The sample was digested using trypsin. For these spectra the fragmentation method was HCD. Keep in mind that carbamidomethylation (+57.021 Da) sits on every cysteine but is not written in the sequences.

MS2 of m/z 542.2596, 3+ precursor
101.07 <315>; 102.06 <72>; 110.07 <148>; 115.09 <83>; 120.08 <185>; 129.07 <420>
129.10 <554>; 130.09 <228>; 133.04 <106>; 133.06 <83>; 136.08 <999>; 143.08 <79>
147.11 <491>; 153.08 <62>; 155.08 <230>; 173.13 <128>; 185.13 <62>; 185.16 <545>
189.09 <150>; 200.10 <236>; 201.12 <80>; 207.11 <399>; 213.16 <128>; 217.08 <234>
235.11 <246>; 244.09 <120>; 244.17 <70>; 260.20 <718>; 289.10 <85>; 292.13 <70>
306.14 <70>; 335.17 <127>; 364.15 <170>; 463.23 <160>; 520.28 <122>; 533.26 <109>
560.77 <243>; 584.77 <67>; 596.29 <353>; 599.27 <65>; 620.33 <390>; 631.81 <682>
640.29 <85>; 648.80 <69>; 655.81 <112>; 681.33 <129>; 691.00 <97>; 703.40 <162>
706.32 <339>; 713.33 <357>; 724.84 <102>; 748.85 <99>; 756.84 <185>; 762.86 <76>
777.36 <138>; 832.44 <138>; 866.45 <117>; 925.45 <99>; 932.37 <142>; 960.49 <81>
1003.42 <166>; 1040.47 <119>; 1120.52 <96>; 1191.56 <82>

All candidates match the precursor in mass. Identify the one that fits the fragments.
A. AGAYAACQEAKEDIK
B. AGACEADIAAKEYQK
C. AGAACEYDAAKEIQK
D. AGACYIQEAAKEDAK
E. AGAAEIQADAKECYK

The answer is A.

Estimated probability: 99%
Matched peaks:
y1 147.11
y2 260.20
y6 703.40
y7 832.44
y8 960.49
y9 1120.52
y9++ 560.77
y10 1191.56
y10++ 596.29
y11++ 631.81
y12++ 713.33
y13++ 748.85
y14++ 777.36
b2 129.07
b3 200.10
y1-H2O 129.10
y1-NH3 130.09
a2 101.07
internal-AA-CO 115.09
internal-AA 143.08
internal-AY-CO 207.11
internal-AY 235.11
internal-CQ 289.10
internal-GAY 292.13
internal-AYA 306.14
E immonium 102.06
C(cam) immonium 133.04
Y immonium 136.08